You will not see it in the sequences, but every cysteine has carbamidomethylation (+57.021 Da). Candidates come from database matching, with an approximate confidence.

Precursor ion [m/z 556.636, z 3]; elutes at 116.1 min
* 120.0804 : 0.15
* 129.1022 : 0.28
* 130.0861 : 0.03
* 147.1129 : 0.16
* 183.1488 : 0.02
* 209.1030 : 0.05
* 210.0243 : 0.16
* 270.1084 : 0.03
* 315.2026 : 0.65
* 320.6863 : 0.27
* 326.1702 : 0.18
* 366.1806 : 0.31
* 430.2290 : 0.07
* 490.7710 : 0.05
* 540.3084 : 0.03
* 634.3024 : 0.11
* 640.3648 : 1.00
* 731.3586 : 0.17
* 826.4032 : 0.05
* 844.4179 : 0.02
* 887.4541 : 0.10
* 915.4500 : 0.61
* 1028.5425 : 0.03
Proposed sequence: VDDRIGSTAIPIDPAK
ID confidence: 90%
Mods: none; Share of listed intensity explained: 76%; Bonds covered: 6 of 15; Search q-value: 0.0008; Protein's organism: Pseudomonas putida; Order not fixed by the main ion series: V1-T8, P11-I12, P14-A15
Annotation: y1 = 147.1129, y3 = 315.2026, y4 = 430.2290, y6 = 640.3648, y6^2+ = 320.6863, b8 = 844.4179, b9 = 915.4500, b10 = 1028.5425, y1-H2O = 129.1022, y1-NH3 = 130.0861, b8-H2O = 826.4032, a9 = 887.4541, int PID = 326.1702

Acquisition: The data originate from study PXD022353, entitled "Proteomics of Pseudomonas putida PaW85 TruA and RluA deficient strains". Sample species: Pseudomonas putida KT2440. The sample: strain: PaW85 (KT2440 isogenic); material: whole cells; genotype: truA deletion; medium: M9 glucose + casamino acids; time: mid-log phase. Digestion enzyme: trypsin. MS instrument: LTQ Orbitrap XL.